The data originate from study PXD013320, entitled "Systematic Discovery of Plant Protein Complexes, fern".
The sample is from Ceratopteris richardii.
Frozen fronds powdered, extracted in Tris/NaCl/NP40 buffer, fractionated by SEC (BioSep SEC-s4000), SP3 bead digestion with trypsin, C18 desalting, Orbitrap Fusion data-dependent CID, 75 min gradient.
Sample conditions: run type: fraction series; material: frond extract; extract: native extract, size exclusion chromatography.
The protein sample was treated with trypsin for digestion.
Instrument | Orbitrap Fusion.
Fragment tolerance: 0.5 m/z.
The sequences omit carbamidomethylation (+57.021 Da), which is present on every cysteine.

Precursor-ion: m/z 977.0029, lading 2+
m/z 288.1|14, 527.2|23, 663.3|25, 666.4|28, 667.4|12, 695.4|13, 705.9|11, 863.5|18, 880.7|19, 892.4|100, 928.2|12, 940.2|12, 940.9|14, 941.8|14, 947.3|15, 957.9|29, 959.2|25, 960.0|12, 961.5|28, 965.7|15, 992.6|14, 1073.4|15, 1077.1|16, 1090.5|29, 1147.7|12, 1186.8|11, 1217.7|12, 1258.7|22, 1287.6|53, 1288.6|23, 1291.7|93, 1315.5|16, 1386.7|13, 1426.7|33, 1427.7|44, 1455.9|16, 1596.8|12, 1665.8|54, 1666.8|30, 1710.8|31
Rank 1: EVAPTPAPPTEPAPAPAAPTA (0.90)
Monoisotopic mass: 1951.9891 Da; Precursor error: +1.1 ppm; Intensity explained: 42%; Backbone bonds with an ion: 7 of 20; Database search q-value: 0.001; Protein: Uncharacterized protein (KP509_09G022000, A0A8T2TYN5); Residues: 252-272; Peptide ends: one end was not made by the enzyme; Stretches of unproven order: E1-T5, P6-A7, P8-T10, P12-A13, P14-A15, P16-A18, P19-A21
Marked peaks:
m/z 288.1|14 y3, 527.2|23 y6, 663.3|25 n/a, 666.4|28 b7, 667.4|12 b7 isotope, 695.4|13 y8, 705.9|11 n/a, 863.5|18 y10, 880.7|19 n/a, 892.4|100 n/a, 928.2|12 n/a, 940.2|12 n/a, 940.9|14 n/a, 941.8|14 n/a, 947.3|15 n/a, 957.9|29 n/a, 959.2|25 n/a, 960.0|12 n/a, 961.5|28 b10, 965.7|15 n/a, 992.6|14 y11, 1073.4|15 n/a, 1077.1|16 n/a, 1090.5|29 b11, 1147.7|12 n/a, 1186.8|11 n/a, 1217.7|12 n/a, 1258.7|22 b13, 1287.6|53 y14, 1288.6|23 y14 isotope, 1291.7|93 n/a, 1315.5|16 n/a, 1386.7|13 n/a, 1426.7|33 b15, 1427.7|44 n/a, 1455.9|16 y16, 1596.8|12 n/a, 1665.8|54 b18, 1666.8|30 b18 isotope, 1710.8|31 n/a